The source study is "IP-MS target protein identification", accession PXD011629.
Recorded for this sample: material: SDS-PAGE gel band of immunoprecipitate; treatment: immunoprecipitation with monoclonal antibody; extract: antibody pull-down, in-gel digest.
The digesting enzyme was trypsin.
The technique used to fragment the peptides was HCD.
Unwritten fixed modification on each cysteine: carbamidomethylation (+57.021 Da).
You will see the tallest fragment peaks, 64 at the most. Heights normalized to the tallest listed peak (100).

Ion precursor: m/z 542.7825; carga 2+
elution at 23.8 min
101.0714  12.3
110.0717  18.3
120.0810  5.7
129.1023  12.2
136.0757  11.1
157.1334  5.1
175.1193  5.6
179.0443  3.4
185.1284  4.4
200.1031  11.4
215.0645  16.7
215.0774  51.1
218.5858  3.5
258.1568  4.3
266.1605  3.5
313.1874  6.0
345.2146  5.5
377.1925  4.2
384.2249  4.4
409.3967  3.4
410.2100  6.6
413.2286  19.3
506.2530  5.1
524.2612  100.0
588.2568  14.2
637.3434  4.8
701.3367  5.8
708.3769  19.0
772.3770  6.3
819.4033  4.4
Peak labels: imm. Q 101.0714 | imm. H 110.0717 | a2 157.1334 | y1 175.1193 | b2 185.1284 | y2-CH4SO 258.1568 | b3 313.1874 | b4 384.2249 | y4-CH4SO 524.2612 | y4 588.2568 | y5-CH4SO 637.3434 | y5 701.3367 | y6-CH4SO 708.3769 | y6 772.3770
Best match: LAQALHEM(+15.99)R
Assignment confidence: firm, 99%
Modified residues: oxidation on M8
Formula: C45H77N15O14S
Mass error: +0.9 ppm
Bonds covered: 5 of 8
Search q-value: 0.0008